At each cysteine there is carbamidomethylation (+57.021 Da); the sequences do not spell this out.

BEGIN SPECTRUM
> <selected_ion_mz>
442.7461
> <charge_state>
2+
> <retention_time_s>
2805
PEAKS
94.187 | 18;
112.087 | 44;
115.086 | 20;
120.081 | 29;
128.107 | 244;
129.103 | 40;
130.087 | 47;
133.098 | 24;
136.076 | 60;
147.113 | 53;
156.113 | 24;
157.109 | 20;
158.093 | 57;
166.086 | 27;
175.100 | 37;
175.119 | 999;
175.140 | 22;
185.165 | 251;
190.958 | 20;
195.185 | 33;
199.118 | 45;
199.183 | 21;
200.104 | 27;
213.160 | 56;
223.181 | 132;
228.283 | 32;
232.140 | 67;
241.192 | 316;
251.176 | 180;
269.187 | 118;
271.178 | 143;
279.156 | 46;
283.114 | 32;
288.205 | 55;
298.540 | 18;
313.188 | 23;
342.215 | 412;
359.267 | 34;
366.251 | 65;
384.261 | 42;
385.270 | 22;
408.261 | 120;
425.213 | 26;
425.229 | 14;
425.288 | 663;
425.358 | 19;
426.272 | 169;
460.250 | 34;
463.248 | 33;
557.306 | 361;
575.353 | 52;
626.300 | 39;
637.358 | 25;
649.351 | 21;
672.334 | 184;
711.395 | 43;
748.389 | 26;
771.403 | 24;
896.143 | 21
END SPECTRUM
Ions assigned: {"175.119": "y1", "557.306": "y5", "185.165": "a2", "672.334": "y6", "232.140": "y2", "158.093": "y1-NH3", "213.160": "b2", "279.156": "y5^2", "112.087": "Imm-R-NH3", "460.250": "y4", "771.403": "y7", "157.109": "y1-H2O"}
Best hit: LVDPVEGR - 99%
Elemental formula: C38H65N11O13 | Precursor error: +1.5 ppm | Intensity explained: 37% | Backbone bonds with an ion: 6 of 7 | Stretches of unproven order: V5-E6

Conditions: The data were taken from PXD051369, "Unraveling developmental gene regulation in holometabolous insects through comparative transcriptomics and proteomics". Source organism: Bombyx mori. Sample conditions: material: whole animal; time: pupa, day 3 post-pupation; stage: pupa. Protein cleavage by trypsin. Note that the data were acquired on Orbitrap Exploris 480 with HCD fragmentation.